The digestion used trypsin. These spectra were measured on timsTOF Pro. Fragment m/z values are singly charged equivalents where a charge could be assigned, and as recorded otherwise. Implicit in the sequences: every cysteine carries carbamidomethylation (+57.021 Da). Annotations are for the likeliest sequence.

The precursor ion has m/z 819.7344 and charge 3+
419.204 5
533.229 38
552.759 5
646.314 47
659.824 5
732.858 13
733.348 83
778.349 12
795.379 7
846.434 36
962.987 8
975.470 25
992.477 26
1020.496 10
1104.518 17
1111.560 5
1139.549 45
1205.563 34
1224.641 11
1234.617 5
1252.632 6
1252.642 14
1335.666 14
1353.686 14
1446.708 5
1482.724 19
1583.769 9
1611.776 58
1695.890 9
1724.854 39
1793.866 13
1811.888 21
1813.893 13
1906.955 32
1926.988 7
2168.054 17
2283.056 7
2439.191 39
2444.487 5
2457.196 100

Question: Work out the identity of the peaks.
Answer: 533.229 is y4 | 646.314 is y5 +L | 733.348 is y6 +S | 846.434 is y7 +L | 975.470 is y8 +E | 1104.518 is y9 +E | 552.759 is y9^2 | 1205.563 is y10 +T | 659.824 is y11^2 +L | 778.349 is b7 | 992.477 is b8 +K(+86.04) | 1139.549 is b9 +F | 1252.632 is b10 +L | 1353.686 is b11 +T | 1482.724 is b12 +E | 1611.776 is b13 +E | 1724.854 is b14 +L | 1811.888 is b15 +S | 962.987 is b16^2 +L | 1020.496 is b17^2 +D | 2168.054 is b18 +Q | 2283.056 is b19 +D | 1234.617 is b10-H2O | 1335.666 is b11-H2O | 732.858 is b12-H2O^2 | 1793.866 is b15-H2O | 1906.955 is b16-H2O | 1111.560 is a9 | 1224.641 is a10 | 1583.769 is a13 | 2457.196 is parent

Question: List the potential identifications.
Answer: THSASFFK(+86.04)FLTEELSLDQDR, 90%

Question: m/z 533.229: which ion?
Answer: m/z 533.229 is due to y4, that is, the last 4 residues (DQDR), charge 1+.

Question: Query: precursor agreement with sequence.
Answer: Taking 819.7359 as the calculated m/z, the error equals -1.9 ppm.

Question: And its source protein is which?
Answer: D-dopachrome decarboxylase (Ddt, O35215), residues 76 to 95; number of other genes with the same peptide: 1.